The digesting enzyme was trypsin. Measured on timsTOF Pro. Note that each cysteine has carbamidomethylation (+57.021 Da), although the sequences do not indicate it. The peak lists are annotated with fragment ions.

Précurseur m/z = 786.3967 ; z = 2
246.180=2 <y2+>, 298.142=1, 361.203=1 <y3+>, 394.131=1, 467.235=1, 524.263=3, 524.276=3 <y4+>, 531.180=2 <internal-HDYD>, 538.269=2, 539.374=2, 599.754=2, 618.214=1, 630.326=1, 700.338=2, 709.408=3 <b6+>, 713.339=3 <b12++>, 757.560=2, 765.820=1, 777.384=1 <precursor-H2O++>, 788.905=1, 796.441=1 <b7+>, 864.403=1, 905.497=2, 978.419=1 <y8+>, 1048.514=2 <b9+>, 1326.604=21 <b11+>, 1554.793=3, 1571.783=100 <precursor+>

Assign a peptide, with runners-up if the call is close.
1. LRPNIDSHDYDVK, 99%

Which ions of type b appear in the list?
b6, b7, b9, b11 and b12.

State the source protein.
Translation initiation factor IF-3 (infC, B8H312), residues 95 to 107.